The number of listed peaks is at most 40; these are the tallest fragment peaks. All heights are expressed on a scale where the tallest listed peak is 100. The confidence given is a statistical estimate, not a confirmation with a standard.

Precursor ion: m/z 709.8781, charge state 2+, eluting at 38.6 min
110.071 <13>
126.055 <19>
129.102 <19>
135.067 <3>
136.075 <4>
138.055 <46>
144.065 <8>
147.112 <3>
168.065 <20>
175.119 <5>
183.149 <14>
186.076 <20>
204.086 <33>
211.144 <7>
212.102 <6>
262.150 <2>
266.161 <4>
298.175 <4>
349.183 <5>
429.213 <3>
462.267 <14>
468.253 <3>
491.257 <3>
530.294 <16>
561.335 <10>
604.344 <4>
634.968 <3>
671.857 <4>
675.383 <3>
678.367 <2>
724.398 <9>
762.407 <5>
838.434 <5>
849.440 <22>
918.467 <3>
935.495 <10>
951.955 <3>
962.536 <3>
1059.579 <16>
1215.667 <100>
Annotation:
y1 +R: 175.119
y2 +S: 262.150
y4 +TQ: 491.257
y5 +L: 604.344
y6 +A: 675.383
y7 +S: 762.407
y8 +S: 849.440
y9 +I: 962.536
y10 +P: 1059.579
y10²⁺: 530.294
a2: 129.102
oxonium HexNAc fragment: 138.055
oxonium HexNAc fragment: 144.065
oxonium HexNAc-2H2O: 168.065
oxonium HexNAc-H2O: 186.076
oxonium HexNAc: 204.086
Y0: 1215.667
int PI-CO: 183.149
int PI: 211.144
int PIS: 298.175
Ranking:
#1 GVPISSALTQSR, carrying O-linked sugar of composition HexNAc1 (+203.079 Da) at an undetermined site - 0.90
Observed mass: 1417.742 Da

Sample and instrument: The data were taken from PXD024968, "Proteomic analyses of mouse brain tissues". The material is from Mus musculus. The digest was prepared with trypsin. Mass spectrometer: Q Exactive HF. Fragmentation method: HCD.